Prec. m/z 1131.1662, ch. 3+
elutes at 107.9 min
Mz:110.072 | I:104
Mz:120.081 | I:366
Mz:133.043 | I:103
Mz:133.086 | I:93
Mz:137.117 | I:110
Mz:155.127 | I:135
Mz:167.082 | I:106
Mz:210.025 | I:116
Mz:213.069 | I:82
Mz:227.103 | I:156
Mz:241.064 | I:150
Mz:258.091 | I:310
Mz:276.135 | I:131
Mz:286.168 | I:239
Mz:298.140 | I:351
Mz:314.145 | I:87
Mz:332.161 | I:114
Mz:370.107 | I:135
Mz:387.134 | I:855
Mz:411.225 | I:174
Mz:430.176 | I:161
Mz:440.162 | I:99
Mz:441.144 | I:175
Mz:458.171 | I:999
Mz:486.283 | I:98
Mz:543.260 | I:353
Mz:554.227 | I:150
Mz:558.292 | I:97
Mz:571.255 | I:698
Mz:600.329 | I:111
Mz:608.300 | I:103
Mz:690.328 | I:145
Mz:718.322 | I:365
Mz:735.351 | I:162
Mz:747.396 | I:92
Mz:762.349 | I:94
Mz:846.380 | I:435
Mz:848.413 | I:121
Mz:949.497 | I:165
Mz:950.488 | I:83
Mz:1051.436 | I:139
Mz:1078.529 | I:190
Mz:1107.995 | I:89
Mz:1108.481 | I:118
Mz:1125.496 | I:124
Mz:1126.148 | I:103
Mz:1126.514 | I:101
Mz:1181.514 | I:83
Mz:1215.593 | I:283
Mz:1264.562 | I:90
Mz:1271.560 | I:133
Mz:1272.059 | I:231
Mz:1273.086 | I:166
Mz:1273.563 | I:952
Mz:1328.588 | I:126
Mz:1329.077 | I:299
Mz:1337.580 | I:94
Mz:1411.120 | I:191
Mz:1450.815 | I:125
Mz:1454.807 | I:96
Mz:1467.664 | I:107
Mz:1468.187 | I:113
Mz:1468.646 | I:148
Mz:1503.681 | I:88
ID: C[Carbamidomethyl]PEALFQPSFLGMESC[Carbamidomethyl]GIHETTFNSIMKC[Carbamidomethyl]
Estimated confidence: 90%
Modified residues: carbamidomethylation on C1, carbamidomethylation on C16 and carbamidomethylation on C29; Elemental formula: C146H223N37O46S5; Share of listed intensity explained: 66%; Cleavages seen: 10 of 28; Observed mass: 3390.477 Da; Order taken from the database: C1-P2, P8-S9, G12-S25, I26-C29
Fragment matches:
110.072  H immonium
120.081  F immonium
133.043  a1
227.103  int. PE
258.091  b2
276.135  y4++
298.140  int. PEA
332.161  int. PSF
387.134  b3
411.225  int. PEAL
430.176  a4
440.162  b4-H2O
458.171  b4
543.260  a5
558.292  int. PEALF
571.255  b5
690.328  a6
718.322  b6
846.380  b7
1051.436  y18++
1107.995  y19++
1125.496  parent-NH3+++
1181.514  y20++
1264.562  y22-H2O++
1273.563  y22++
1328.588  y23-H2O++
1329.077  y23-NH3++
1337.580  y23++
1411.120  y24++
1467.664  y25++
1468.646  b26-H2O++

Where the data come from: Species of origin: Homo sapiens. Conditions of this sample: material: cultured cells; method: SILAC triplex (light, medium, heavy), Q Exactive HCD DDA; mixed cell types: embryonic stem cells, embryonic stem cell-derived MSC, bone marrow-derived MSC; extract: nuclear protein fraction; fraction: 2. Fragmentation type: HCD.